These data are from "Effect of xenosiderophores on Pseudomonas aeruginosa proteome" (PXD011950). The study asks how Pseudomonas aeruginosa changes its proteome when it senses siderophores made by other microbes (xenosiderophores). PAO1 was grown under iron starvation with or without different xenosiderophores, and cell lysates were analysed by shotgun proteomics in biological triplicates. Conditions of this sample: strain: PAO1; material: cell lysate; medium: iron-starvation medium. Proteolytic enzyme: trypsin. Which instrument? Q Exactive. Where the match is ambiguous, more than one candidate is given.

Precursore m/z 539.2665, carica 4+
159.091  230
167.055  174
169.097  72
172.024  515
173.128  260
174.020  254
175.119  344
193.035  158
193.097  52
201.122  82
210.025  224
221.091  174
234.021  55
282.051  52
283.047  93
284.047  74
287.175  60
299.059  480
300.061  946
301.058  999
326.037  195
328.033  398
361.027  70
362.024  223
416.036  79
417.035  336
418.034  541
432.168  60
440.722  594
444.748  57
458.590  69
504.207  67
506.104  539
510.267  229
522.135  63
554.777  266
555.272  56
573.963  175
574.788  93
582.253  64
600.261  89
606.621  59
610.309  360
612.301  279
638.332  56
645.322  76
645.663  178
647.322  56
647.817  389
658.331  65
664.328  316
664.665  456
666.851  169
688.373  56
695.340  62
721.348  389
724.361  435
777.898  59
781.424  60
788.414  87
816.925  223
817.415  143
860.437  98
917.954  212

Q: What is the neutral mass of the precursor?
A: It comes to 2153.037 Da, via (m/z − 1.00728) × 4.

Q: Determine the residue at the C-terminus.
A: Arginine (R)

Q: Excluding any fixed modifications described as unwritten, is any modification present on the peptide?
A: No, nothing to report.

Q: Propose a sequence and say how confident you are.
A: YGVDSGKDLAEMSLDELRR
Est. probability: 0.99

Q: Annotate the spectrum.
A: y1 at 175.119; a2 at 193.097; b2 at 221.091; y4²⁺ at 287.175; y7²⁺ at 444.748; b5-H2O at 504.207; y8²⁺ at 510.267; y15³⁺ at 573.963; y9²⁺ at 574.788; y10²⁺ at 610.309; y16³⁺ at 612.301; y17³⁺ at 645.322; y11-NH3²⁺ at 658.331; y18³⁺ at 664.328; y18³⁺+i at 664.665; y11²⁺ at 666.851; y5 at 688.373; y12²⁺ at 724.361; y13²⁺ at 788.414; y14²⁺ at 816.925; y15²⁺ at 860.437; y16²⁺ at 917.954

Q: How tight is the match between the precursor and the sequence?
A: Using the theoretical m/z of 539.2678, one obtains an error of -2.5 ppm.

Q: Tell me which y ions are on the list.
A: y1, y4, y5, y7, y8, y9, y10, y11, y12, y13, y14, y15, y16, y17 and y18.